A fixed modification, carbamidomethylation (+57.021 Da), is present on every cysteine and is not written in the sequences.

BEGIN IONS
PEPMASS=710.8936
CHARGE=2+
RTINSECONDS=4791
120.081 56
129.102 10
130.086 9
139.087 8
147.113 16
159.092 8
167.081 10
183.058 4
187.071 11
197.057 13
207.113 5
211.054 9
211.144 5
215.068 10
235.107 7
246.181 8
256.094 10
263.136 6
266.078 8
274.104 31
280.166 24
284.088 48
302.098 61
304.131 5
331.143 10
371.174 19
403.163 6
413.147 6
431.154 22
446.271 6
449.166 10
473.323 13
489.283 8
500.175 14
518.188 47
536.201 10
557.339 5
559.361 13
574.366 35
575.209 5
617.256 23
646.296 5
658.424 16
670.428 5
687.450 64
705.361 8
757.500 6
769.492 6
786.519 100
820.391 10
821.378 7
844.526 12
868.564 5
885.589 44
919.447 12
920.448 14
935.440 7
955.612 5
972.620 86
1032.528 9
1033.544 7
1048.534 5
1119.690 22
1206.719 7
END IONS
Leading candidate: [Acetyl]-DGSFSVVITGLRK (0.99)
Modified residues: acetylation on the N-terminus
Calculated mass: 1419.7722 Da
Precursor error: +0.3 ppm
Share of listed intensity explained: 71%
Bond coverage: 9 of 12
Observed mass: 1419.773 Da
Residues whose order the peaks leave open: D1-G2, G10-R12
Fragment matches: 147.113 [y1], 473.323 [y4], 574.366 [y5], 687.450 [y6], 786.519 [y7], 885.589 [y8], 972.620 [y9], 1119.690 [y10], 1206.719 [y11], 215.068 [b2], 302.098 [b3], 449.166 [b4], 536.201 [b5], 129.102 [y1-H2O], 130.086 [y1-NH3], 557.339 [y5-NH3], 670.428 [y6-NH3], 769.492 [y7-NH3], 868.564 [y8-NH3], 197.057 [b2-H2O], 284.088 [b3-H2O], 431.154 [b4-H2O], 518.188 [b5-H2O], 617.256 [b6-H2O], 187.071 [a2], 274.104 [a3], 207.113 [internal SF-CO], 235.107 [internal SF], 120.081 [immonium F]

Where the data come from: This sample is of Homo sapiens origin. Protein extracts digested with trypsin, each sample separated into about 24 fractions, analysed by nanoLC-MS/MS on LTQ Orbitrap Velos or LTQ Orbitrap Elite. Digestion: trypsin. Fragmentation type: HCD.